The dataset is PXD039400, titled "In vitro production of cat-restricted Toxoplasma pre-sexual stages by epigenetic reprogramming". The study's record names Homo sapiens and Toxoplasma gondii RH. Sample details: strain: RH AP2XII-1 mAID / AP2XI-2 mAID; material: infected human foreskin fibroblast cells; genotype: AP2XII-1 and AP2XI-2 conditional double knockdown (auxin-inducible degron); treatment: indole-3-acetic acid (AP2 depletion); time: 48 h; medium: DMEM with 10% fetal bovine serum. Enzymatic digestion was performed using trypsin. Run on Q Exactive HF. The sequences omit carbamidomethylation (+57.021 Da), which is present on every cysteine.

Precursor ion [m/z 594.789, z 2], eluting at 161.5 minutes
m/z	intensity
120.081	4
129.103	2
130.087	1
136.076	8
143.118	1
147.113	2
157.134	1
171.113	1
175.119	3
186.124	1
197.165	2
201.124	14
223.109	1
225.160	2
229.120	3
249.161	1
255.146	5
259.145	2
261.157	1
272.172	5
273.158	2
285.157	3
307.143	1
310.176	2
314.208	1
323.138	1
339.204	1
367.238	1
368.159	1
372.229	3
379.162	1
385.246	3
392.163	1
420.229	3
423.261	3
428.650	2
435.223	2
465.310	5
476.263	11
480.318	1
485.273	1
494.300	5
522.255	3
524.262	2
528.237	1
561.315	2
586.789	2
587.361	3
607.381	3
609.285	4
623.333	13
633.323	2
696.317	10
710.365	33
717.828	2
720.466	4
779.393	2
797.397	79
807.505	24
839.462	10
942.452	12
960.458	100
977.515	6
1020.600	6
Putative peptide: DIYSSFGFPR
Confidence: 99%
Modified residues: none
Calculated mass: 1187.5611 Da
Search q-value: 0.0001
Protein: Interstitial collagenase (MMP1, P03956)
Residues: 363-372
Species: Homo sapiens
Peak annotations:
mz,ion
960.458,y(8)
797.397,y(7)
710.365,y(6)
201.124,a(2)
623.333,y(5)
942.452,y(8)-H2O
476.263,y(4)
136.076,Imm-Y
255.146,y(2)-NH3
272.172,y(2)
120.081,Imm-F
175.119,y(1)
229.120,b(2)
779.393,y(7)-H2O
379.162,int. SSFG